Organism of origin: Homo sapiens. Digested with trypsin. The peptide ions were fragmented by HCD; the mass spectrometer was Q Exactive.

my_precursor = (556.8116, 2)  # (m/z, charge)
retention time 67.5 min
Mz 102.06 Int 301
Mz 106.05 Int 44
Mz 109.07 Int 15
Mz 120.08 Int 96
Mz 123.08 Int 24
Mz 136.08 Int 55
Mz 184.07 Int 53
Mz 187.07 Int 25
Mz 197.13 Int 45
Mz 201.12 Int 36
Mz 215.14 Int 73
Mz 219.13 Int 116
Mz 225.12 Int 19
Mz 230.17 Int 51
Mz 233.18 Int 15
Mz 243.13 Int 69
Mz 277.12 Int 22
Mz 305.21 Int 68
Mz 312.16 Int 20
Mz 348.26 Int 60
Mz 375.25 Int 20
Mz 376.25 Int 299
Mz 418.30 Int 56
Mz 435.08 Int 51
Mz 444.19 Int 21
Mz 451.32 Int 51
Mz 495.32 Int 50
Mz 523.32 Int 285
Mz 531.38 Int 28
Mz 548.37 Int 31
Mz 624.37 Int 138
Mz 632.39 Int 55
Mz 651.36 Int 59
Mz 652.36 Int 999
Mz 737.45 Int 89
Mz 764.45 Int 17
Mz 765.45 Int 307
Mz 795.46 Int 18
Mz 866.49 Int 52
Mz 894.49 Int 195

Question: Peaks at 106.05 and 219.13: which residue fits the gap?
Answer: Observed 113.08, residue mass 113.08, matched to leucine or isoleucine (L/I).

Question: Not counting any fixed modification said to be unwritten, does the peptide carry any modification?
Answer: The answer is yes: a TMTpro tag on the N-terminus.

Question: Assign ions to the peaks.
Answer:
102.06,Imm-E
106.05,y1
120.08,Imm-F
201.12,y2-18
215.14,int(EL-28)
219.13,y2
225.12,int(EL-18)
243.13,int(EL)
277.12,int(FE)
305.21,cleaved tag
348.26,a1
376.25,b1
495.32,a2
523.32,b2
624.37,a3
652.36,b3
737.45,a4
765.45,b4
866.49,a5
894.49,b5

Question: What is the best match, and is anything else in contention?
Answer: (+304.21)-AFELELS - 0.99